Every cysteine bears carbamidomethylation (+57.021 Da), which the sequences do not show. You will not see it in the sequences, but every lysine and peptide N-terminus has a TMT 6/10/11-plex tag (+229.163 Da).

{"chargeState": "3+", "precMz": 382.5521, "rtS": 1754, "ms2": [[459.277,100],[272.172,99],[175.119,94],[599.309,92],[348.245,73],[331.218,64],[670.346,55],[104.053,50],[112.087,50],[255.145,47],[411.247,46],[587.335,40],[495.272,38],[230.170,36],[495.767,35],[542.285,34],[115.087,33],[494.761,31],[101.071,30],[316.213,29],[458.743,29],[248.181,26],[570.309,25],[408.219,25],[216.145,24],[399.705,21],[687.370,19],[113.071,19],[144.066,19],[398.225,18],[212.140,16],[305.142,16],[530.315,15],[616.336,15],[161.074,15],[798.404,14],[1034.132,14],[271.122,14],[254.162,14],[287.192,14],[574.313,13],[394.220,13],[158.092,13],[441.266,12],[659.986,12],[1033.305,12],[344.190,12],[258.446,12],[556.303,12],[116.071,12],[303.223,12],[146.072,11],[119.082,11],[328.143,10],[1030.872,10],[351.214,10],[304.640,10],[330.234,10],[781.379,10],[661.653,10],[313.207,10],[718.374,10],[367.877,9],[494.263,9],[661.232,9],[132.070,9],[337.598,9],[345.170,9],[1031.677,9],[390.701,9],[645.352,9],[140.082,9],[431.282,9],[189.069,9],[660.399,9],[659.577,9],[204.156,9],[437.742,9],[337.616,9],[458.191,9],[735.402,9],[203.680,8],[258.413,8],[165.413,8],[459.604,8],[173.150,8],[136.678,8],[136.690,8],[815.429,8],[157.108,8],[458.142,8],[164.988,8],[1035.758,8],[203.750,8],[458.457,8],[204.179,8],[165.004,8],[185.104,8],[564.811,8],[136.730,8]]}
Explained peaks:
- 175.119: y1
- 272.172: y2
- 616.336: y5
- 687.370: y6
- 344.190: y6^2
- 815.429: y7
- 408.219: y7^2
- 331.218: b1
- 459.277: b2
- 530.315: b3
- 587.335: b4
- 718.374: b5
- 437.742: b6^2
- 157.108: y1-18
- 158.092: y1-17
- 254.162: y2-18
- 255.145: y2-17
- 411.247: y3-17
- 542.285: y4-17
- 599.309: y5-17
- 670.346: y6-17
- 798.404: y7-17
- 399.705: y7-17^2
- 441.266: b2-18
- 570.309: b4-17
- 303.223: a1
- 431.282: a2
- 161.074: int. GM-28
- 189.069: int. GM
- 345.170: int. GMR
- 101.071: imm Q
- 104.053: imm M
- 112.087: imm R-17
- 230.170: whole tag
Putative IDs: {"TQAGMRPR": 0.99}
Modifications: only the fixed ones
Molecular formula: C44[13C]4H85N16[15N]O13S
Theoretical neutral mass: 1144.6338 Da
Explained intensity: 55%
Source protein: Collagen alpha-1(XII) chain (Col12a1, Q60847)
Location: 1292-1299
Taxon: Mus musculus
Observed mass: 1144.634 Da
Residues whose order the peaks leave open: none

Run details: The sample was sourced from Mus musculus. Recorded for this sample: material: primary lung fibroblasts; tmt channels: control, hypoosmotic, hyperosmotic, low temperature, high temperature (duplicates) mixed in one run. The enzyme used for digestion was trypsin. Run on Q Exactive, fragmented with HCD.